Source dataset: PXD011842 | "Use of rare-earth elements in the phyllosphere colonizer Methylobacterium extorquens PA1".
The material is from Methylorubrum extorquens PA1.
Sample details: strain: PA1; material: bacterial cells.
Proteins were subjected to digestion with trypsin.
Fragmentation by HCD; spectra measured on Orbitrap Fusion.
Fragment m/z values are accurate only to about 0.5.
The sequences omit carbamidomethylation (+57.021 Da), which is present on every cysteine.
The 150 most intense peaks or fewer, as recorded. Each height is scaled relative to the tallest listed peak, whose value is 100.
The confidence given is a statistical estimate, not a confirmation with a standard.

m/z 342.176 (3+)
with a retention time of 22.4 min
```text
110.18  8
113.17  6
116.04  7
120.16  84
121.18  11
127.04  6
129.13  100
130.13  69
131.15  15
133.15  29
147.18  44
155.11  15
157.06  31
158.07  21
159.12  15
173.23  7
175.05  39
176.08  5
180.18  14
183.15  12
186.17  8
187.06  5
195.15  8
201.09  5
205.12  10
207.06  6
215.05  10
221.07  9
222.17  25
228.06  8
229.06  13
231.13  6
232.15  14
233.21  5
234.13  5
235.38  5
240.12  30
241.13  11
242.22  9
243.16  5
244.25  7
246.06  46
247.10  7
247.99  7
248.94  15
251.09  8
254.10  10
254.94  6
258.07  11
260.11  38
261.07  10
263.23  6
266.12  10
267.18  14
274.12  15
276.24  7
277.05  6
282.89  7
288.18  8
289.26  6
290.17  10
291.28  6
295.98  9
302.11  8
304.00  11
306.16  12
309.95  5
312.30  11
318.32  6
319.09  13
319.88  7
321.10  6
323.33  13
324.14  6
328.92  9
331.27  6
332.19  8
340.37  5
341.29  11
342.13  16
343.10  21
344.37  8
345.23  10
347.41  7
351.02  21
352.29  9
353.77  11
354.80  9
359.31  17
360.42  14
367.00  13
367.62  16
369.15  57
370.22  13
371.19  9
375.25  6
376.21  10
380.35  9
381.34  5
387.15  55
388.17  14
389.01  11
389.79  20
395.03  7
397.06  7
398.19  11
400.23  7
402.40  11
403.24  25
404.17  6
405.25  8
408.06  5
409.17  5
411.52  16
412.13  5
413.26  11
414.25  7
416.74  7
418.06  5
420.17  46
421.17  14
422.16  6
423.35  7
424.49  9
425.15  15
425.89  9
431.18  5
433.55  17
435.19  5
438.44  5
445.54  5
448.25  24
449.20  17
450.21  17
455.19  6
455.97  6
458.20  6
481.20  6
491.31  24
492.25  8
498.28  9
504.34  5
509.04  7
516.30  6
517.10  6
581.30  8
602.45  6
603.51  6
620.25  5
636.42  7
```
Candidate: EKFEACLK
Confidence in the match: very high, 99%
Mods: only the fixed ones; Molecular formula: C45H73N11O14S; Monoisotopic mass: 1023.5059 Da; Explained intensity: 26%; Bond coverage: 7 of 7
Fragment ions: y_1 147.18; y_2 260.11; y_3 420.17; y_4 491.31; y_4++ 246.06; y_5 620.25; y_7++ 448.25; b_2 258.07; b_3 405.25; y_1-H2O 129.13; b_3-H2O 387.15; Imm-F 120.16; b_3-H2O isotope 388.17; y_3 isotope 421.17; y_4 isotope 492.25